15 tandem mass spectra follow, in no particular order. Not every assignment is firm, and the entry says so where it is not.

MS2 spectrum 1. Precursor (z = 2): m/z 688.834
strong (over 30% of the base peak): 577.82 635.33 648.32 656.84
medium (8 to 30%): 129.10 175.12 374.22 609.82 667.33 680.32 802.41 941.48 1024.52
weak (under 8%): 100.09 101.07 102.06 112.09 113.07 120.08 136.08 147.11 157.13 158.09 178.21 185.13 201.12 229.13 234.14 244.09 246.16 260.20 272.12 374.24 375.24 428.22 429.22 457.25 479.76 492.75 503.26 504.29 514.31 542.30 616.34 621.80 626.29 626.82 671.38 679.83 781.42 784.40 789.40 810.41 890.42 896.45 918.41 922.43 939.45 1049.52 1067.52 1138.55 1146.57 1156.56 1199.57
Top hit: (+42.01)-DLM(+15.99)RDALEQAR selected as M+1 (90%)
PTMs: acetylation on the N-terminus and oxidation on M3
Bond coverage: 8 of 10
Ion assignments:
y1+	175.12
y2+	246.16
y3+	374.22
y4+	503.26
y5+	616.34
y7+	802.41
y8++	479.76
y10++	609.82
y1-NH3+	158.09
y2-NH3+	229.13
y7-H2O+	784.40
y8-NH3+	941.48
y10-CH4SO++	577.82
prec-NH3++	679.83
Q immonium	101.07
E immonium	102.06
R-NH3 immonium	112.09
prec-NH3++ isotope	680.32

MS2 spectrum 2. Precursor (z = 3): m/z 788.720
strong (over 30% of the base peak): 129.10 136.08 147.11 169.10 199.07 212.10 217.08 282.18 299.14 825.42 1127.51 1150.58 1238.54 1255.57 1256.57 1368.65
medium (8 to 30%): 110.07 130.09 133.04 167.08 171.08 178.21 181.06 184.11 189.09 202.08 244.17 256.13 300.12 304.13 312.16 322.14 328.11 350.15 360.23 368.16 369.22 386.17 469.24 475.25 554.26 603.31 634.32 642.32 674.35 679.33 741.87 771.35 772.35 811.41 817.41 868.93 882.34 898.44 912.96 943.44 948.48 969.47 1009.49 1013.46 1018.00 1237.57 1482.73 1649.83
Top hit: ESLPNSSPAIIQNDSHAQN(+0.98)NVK (85%); ESLPNSSPAIIQNDSHAQNN(+0.98)VK (15%)
Positional isomers that this scan does not fully resolve.
PTMs: deamidation on N19
Bond coverage: 16 of 21
Ion assignments, assuming the first:
y1+	147.11
y3+	360.23
y4+	475.25
y5+	603.31
y6+	674.35
y7+	811.41
y8+	898.44
y9+	1013.46
y10+	1127.51
y11+	1255.57
y12+	1368.65
y15+	1649.83
y15++	825.42
y16++	868.93
y18++	969.47
y19++	1018.00
b2+	217.08
y1-H2O+	129.10
y1-NH3+	130.09
y11-NH3+	1238.54
y19-NH3++	1009.49
b2-H2O+	199.07
b3-H2O+	312.16
a2+	189.09
int(PA)	169.10
int(PN-CO)	184.11
int(NS)	202.08
int(PN)	212.10
int(SPA)	256.13
int(PAI)	282.18
int(PNS)	299.14
int(SPAI)	369.22
int(PNSS)	386.17
int(PNSSPA)	554.26
H immonium	110.07
y11+ isotope	1256.57

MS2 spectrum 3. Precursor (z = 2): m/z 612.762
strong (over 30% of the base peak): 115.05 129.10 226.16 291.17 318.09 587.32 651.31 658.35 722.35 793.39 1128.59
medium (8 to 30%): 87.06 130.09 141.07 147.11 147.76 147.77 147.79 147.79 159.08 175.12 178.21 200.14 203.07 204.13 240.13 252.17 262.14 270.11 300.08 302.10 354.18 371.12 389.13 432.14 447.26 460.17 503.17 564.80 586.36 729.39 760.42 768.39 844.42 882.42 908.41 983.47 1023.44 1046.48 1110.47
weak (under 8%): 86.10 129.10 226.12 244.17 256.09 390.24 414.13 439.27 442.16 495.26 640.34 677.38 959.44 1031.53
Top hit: (+42.01)-ASDDAAGM(+15.99)GVSGK selected as M+1 (90%)
PTMs: acetylation on the N-terminus and oxidation on M8
Bond coverage: 11 of 12
Ion assignments:
y1+	147.11
y2+	204.13
y3+	291.17
y4+	390.24
y5+	447.26
y7+	651.31
y8+	722.35
y9+	793.39
y10+	908.41
y11+	1023.44
y12+	1110.47
y1-H2O+	129.10
y1-NH3+	130.09
y7-CH4SO+	587.32
y8-CH4SO+	658.35
y9-CH4SO+	729.39
y10-CH4SO+	844.42
y11-CH4SO+	959.44
y12-CH4SO+	1046.48
int(SDD-H2O)	300.08
int(DDA)	302.10
int(SDD)	318.09
int(SDDA)	389.13

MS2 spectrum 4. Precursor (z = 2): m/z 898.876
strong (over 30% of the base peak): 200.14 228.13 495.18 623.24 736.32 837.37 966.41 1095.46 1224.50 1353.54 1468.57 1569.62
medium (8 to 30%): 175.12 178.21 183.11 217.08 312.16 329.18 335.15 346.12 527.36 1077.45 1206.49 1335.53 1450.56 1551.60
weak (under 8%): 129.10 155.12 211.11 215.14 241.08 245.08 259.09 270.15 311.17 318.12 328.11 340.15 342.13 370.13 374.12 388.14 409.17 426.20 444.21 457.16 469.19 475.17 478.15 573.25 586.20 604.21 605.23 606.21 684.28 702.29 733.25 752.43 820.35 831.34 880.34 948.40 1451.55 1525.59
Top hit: NLTDEEEETLQC(+57.02)C(+57.02)R (99%)
PTMs: carbamidomethylation on C12 and carbamidomethylation on C13
Bond coverage: 12 of 13
Ion assignments:
y1+	175.12
y2+	335.15
y3+	495.18
y4+	623.24
y5+	736.32
y6+	837.37
y7+	966.41
y8+	1095.46
y9+	1224.50
y10+	1353.54
y11+	1468.57
y12+	1569.62
b2+	228.13
b3+	329.18
b4+	444.21
b5+	573.25
b6+	702.29
b7+	831.34
y2-NH3+	318.12
y3-NH3+	478.15
y4-H2O+	605.23
y4-NH3+	606.21
y6-NH3+	820.35
y7-H2O+	948.40
y8-H2O+	1077.45
y9-H2O+	1206.49
y10-H2O+	1335.53
y11-H2O+	1450.56
y11-NH3+	1451.55
y12-H2O+	1551.60
b2-NH3+	211.11
b3-H2O+	311.17
b3-NH3+	312.16
b4-H2O+	426.20
b6-H2O+	684.28
a2+	200.14
int(LT)	215.14
int(TD)	217.08
int(EE-H2O)	241.08
int(DE)	245.08
int(EE)	259.09
int(TDE-H2O)	328.11
int(TDE)	346.12
int(EEE-H2O)	370.13
int(DEE)	374.12
int(EEE)	388.14
int(TDEE)	475.17

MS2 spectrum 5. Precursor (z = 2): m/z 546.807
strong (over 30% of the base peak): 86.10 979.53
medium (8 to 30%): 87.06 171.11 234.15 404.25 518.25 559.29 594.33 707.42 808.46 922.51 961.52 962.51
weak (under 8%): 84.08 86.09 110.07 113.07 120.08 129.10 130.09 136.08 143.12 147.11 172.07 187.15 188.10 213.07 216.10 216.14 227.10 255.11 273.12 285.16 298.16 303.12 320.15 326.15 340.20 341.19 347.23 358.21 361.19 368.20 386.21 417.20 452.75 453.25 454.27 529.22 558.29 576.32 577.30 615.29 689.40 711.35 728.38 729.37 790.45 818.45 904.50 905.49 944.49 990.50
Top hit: (+42.01)-KQSIRQYK (90%)
PTMs: acetylation on the N-terminus
Bond coverage: 4 of 7
Ion assignments:
y1+	147.11
y4+	594.33
y5+	707.42
y7+	922.51
b1+	171.11
b3+	386.21
y1-H2O+	129.10
y1-NH3+	130.09
y4-H2O+	576.32
y4-NH3+	577.30
y7-H2O+	904.50
y7-NH3+	905.49
y7-H2O++	452.75
y7-NH3++	453.25
b3-H2O+	368.20
a1+	143.12
a3+	358.21
int(QS-CO)	188.10
int(QS)	216.10
K-NH3 immonium	84.08
L/I immonium	86.10
Y immonium	136.08

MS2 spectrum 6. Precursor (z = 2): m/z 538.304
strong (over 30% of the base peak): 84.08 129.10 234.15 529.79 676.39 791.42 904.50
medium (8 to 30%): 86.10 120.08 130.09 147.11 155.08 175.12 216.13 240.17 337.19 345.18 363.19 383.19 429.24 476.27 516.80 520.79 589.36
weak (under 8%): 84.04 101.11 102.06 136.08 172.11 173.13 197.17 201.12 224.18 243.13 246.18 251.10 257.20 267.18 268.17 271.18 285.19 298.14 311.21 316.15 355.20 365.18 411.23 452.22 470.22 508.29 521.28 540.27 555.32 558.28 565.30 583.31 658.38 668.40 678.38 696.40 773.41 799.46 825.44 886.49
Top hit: unknown

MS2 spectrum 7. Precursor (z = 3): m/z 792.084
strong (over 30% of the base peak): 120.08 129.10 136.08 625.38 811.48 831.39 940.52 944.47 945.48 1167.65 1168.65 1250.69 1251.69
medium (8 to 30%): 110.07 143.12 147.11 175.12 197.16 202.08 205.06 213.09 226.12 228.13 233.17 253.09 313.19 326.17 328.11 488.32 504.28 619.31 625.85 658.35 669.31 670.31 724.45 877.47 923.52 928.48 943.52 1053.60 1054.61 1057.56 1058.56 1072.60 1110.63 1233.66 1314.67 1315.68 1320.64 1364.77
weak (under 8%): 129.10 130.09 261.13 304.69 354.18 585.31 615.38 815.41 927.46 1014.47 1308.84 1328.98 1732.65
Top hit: KFLDDPDLIM(+15.99)GGIESVHTLVR selected as M+3 (99%)
PTMs: oxidation on M10
Bond coverage: 14 of 20
Ion assignments:
y1+	175.12
y4+	488.32
y5+	625.38
y5++	313.19
y6+	724.45
y7+	811.48
y8+	940.52
y9+	1053.60
y10+	1110.63
y11+	1167.65
y12+	1314.67
b4+	504.28
b5+	619.31
b7+	831.39
b8+	944.47
b9+	1057.56
y12-CH4SO+	1250.69
int(M(+15.99)G)	205.06
int(DP)	213.09
int(GGI)	228.13
int(IM(+15.99))	261.13
int(PDL)	326.17
int(DDP)	328.11
H immonium	110.07
F immonium	120.08
b8+ isotope	945.48
y9+ isotope	1054.61
b9+ isotope	1058.56
y11+ isotope	1168.65
y12-CH4SO+ isotope	1251.69
y12+ isotope	1315.68

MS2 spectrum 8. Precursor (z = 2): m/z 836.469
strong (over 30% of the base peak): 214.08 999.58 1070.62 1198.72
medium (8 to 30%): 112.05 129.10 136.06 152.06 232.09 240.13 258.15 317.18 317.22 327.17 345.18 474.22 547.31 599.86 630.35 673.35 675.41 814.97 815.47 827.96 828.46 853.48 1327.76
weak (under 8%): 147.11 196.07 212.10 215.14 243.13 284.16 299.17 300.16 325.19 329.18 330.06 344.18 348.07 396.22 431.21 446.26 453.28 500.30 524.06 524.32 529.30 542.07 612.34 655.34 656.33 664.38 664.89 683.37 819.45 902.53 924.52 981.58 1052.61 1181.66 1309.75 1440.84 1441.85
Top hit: (+42.01)-STIEKAPNIKTEGLK selected as M+1 (99%)
PTMs: acetylation on the N-terminus
Bond coverage: 11 of 14
Ion assignments:
y1+	147.11
y3+	317.22
y4+	446.26
y5+	547.31
y6+	675.41
y8+	902.53
y9+	999.58
y9++	500.30
y10+	1070.62
y11+	1198.72
y11++	599.86
y12+	1327.76
y12++	664.38
y13+	1440.84
b3+	344.18
y1-H2O+	129.10
y5-H2O+	529.30
y9-H2O+	981.58
y10-H2O+	1052.61
y12-H2O+	1309.75
int(PN)	212.10
int(TI)	215.14
int(EK-H2O)	240.13
int(IE)	243.13
int(EK)	258.15
int(EGL)	300.16
int(PNI)	325.19
int(EKA)	329.18
int(APNI)	396.22
int(PNIK)	453.28
int(PNIKTE)	683.37
y12++ isotope	664.89
y13+ isotope	1441.85

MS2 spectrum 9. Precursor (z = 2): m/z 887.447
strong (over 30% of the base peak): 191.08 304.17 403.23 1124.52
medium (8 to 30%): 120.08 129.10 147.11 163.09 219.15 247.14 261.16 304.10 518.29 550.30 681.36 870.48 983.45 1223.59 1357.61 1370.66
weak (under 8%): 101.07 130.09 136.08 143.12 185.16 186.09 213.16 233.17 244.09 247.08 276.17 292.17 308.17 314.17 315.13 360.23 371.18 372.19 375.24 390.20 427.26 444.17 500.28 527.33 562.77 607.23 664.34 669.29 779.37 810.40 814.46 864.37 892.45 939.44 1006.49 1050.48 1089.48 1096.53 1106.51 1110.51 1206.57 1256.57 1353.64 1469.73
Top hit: (+42.01)-FLVFVGQEEYKENK selected as M+2 (90%)
PTMs: acetylation on the N-terminus
Bond coverage: 11 of 13
Ion assignments:
y1+	147.11
y2+	261.16
y3+	390.20
y4+	518.29
y5+	681.36
y6+	810.40
y7+	939.44
y9+	1124.52
y9++	562.77
y10+	1223.59
y11+	1370.66
y12+	1469.73
y1-H2O+	129.10
y1-NH3+	130.09
y3-H2O+	372.19
y4-H2O+	500.28
y5-NH3+	664.34
y8-NH3+	1050.48
y9-H2O+	1106.51
y10-NH3+	1206.57
y11-NH3+	1353.64
int(FVG)	304.17
int(GQE)	315.13
int(LVF)	360.23
int(VFVG)	403.23
int(GQEE)	444.17
Q immonium	101.07
F immonium	120.08
Y immonium	136.08

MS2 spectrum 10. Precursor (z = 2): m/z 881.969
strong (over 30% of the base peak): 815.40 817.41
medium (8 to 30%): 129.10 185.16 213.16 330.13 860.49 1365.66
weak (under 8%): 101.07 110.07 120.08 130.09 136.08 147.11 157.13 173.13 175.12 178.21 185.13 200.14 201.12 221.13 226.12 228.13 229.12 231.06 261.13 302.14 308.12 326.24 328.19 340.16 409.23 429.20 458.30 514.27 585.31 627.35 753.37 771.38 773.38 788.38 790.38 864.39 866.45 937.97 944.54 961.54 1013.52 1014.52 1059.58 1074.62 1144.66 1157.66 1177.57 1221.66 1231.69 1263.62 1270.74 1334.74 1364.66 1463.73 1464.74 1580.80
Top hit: DDVVIM(+15.99)ITPPFTALSK (99%)
PTMs: oxidation on M6
Bond coverage: 8 of 15
Ion assignments:
y1+	147.11
y8+	860.49
y9+	961.54
y10+	1074.62
y11+	1221.66
y12+	1334.74
b2+	231.06
b3+	330.13
b4+	429.20
y1-H2O+	129.10
y1-NH3+	130.09
y11-CH4SO+	1157.66
y12-CH4SO+	1270.74
a3+	302.14
F immonium	120.08

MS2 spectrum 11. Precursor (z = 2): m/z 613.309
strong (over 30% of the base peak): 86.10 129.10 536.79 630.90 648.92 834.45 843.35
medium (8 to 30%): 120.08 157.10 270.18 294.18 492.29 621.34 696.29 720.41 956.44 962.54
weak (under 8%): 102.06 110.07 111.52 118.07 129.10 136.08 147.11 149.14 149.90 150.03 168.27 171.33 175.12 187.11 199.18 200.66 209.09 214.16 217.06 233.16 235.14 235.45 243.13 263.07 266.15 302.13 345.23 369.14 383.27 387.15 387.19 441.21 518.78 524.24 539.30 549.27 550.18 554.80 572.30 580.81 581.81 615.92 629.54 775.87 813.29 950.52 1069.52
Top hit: M(+15.99)DKNVEFAVR selected as M+1 (99%)
PTMs: oxidation on M1
Bond coverage: 7 of 9
Ion assignments:
y1+	175.12
y3+	345.23
y4+	492.29
y5+	621.34
y6+	720.41
y7+	834.45
y8+	962.54
b2+	263.07
b4-CH4SO+	441.21
prec-CH4SO++	580.81
E immonium	102.06
F immonium	120.08

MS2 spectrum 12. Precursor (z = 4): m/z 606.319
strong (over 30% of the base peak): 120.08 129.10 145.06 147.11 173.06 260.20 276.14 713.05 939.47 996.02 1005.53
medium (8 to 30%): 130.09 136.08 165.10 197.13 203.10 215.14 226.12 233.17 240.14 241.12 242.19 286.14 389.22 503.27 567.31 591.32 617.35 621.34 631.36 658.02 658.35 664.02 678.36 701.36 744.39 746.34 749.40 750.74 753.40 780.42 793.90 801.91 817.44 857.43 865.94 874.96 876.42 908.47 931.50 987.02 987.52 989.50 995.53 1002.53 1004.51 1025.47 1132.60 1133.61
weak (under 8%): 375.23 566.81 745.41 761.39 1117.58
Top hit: (+42.01)-EIFQLDKEDKKPQYLEDLK selected as M+1 (95%)
PTMs: acetylation on the N-terminus
Bond coverage: 16 of 18
Ion assignments:
y1+	147.11
y2+	260.20
y3+	375.23
y5+	617.35
y6+	780.42
y7+	908.47
y8+	1005.53
y8++	503.27
y9+	1133.61
y9++	567.31
y10++	631.36
y12++	753.40
y13++	817.44
y14++	874.96
y15++	931.50
y15+++	621.34
y16++	995.53
y16+++	664.02
y17+++	713.05
y18+++	750.74
y1-H2O+	129.10
y1-NH3+	130.09
y2-H2O+	242.19
y8-H2O+	987.52
y12-H2O++	744.39
y16-NH3++	987.02
int(PQ)	226.12
int(FQ)	276.14
int(IFQ)	389.22
int(PQYLED)	746.34
F immonium	120.08
Y immonium	136.08
y16++ isotope	996.02

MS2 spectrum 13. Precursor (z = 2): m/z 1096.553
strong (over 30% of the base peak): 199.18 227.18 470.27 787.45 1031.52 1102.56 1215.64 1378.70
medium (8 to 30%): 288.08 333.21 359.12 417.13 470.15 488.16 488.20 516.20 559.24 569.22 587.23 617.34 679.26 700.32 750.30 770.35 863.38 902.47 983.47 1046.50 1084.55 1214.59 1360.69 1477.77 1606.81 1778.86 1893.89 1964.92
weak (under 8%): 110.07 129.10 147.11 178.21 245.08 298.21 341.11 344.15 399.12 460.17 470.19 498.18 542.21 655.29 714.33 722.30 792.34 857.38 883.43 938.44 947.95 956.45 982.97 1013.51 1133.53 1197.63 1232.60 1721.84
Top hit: LIAN(+0.98)GDEVYIAEDGLFHSVK selected as M+1 (99%)
PTMs: deamidation on N4
Bond coverage: 15 of 19
Ion assignments:
y1+	147.11
y3+	333.21
y5+	617.34
y7+	787.45
y8+	902.47
y9+	1031.52
y10+	1102.56
y11+	1215.64
y12+	1378.70
y13+	1477.77
y14+	1606.81
y16+	1778.86
y17+	1893.89
y18+	1964.92
y18++	982.97
b2+	227.18
b3+	298.21
b7+	714.33
b16+	1721.84
y1-H2O+	129.10
y9-H2O+	1013.51
y10-H2O+	1084.55
y11-H2O+	1197.63
y12-H2O+	1360.69
y17-H2O++	938.44
a2+	199.18
int(DE)	245.08
int(N(+0.98)GD)	288.08
int(DEV)	344.15
int(AN(+0.98)GD)	359.12
int(N(+0.98)GDE)	417.13
H immonium	110.07
y18++ isotope	983.47

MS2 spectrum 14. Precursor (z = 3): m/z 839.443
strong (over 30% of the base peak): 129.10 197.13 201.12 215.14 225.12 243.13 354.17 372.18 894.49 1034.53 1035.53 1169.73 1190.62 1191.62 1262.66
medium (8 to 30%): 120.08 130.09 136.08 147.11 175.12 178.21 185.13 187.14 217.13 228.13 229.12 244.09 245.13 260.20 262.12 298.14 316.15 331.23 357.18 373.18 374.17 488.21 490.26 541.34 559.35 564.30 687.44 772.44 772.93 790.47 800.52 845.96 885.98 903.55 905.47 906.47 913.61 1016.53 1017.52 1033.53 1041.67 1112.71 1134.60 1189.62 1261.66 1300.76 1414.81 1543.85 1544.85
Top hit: EIELENPFENMGAQLLKEVAIK selected as M+1 (85%)
PTMs: none
Bond coverage: 17 of 21
Ion assignments:
y1+	147.11
y2+	260.20
y3+	331.23
y5+	559.35
y6+	687.44
y7+	800.52
y8+	913.61
y9+	1041.67
y10+	1112.71
y11+	1169.73
y12+	1300.76
y13+	1414.81
y14+	1543.85
y15++	845.96
y16++	894.49
b2+	243.13
b3+	372.18
y1-H2O+	129.10
y1-NH3+	130.09
y5-H2O+	541.34
y16-NH3++	885.98
b2-H2O+	225.12
b3-H2O+	354.17
a2+	215.14
int(AI)	185.13
int(EV-CO)	201.12
int(PF-CO)	217.13
int(EV)	229.12
int(EN)	244.09
int(PF)	245.13
int(LEN)	357.18
int(PFE)	374.17
int(ENPF)	488.21
F immonium	120.08
b3+ isotope	373.18
y14+ isotope	1544.85

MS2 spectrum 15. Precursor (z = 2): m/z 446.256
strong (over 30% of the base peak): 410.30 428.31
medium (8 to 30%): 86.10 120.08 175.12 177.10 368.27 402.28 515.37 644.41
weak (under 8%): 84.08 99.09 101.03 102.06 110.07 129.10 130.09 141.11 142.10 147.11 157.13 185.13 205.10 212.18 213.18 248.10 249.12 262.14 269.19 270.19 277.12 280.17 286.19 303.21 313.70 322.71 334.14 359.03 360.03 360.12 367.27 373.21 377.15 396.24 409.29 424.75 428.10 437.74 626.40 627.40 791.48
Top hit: (+42.01)-GFEIVKR selected as M+1 (90%)
PTMs: acetylation on the N-terminus
Bond coverage: 6 of 6
Ion assignments:
y1+	175.12
y2+	303.21
y3+	402.28
y4+	515.37
y5+	644.41
y5++	322.71
y6+	791.48
y6++	396.24
y2-NH3+	286.19
y5-H2O+	626.40
y5-H2O++	313.70
K-NH3 immonium	84.08
L/I immonium	86.10
E immonium	102.06
F immonium	120.08
y5-H2O+ isotope	627.40

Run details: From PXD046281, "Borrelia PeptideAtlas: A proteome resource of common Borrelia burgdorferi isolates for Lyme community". The sample was obtained from Borreliella burgdorferi.